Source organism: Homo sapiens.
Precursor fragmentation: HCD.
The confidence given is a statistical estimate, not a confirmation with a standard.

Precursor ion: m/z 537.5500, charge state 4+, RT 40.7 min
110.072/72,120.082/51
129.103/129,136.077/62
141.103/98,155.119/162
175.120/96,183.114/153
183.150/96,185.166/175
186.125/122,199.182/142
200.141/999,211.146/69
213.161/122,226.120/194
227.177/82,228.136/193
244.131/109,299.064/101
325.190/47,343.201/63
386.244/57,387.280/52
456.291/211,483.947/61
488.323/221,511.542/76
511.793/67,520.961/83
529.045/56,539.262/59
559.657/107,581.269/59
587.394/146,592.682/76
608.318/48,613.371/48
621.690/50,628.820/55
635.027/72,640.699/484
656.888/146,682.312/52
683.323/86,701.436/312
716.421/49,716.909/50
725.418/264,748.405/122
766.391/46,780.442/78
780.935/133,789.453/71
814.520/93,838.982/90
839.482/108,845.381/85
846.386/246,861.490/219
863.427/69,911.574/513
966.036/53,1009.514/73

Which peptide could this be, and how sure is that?
NIGSVVQHSEGKPLNVTVIR, probability 90%

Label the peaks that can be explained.
y1 (175.120) | y4 (488.323) | y5 (587.394) | y6 (701.436) | y7 (814.520) | y8 (911.574) | y8^2+ (456.291) | y11^2+ (613.371) | y12^2+ (656.888) | y13^2+ (725.418) | y13^3+ (483.947) | y14^2+ (789.453) | y15^2+ (838.982) | y15^3+ (559.657) | y16^3+ (592.682) | y17^3+ (621.690) | y18^3+ (640.699) | b2 (228.136) | y13-NH3^2+ (716.909) | y14-H2O^2+ (780.442) | y14-NH3^2+ (780.935) | a2 (200.141) | int PL-CO (183.150) | int VI-CO (185.166) | int GK (186.125) | int PL (211.146) | int VI (213.161) | int GSV-H2O (226.120) | int GSV (244.131) | int PLN (325.190) | int GSVV (343.201) | imm H (110.072) | y15^2+ isotope (839.482)

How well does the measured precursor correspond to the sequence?
The calculated value is m/z 537.5537, and the resulting error is -7.0 ppm.

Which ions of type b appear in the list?
b2.

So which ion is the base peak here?
The m/z 200.141 peak is a2, meaning the first 2 residues (NI), charge 1+, minus CO.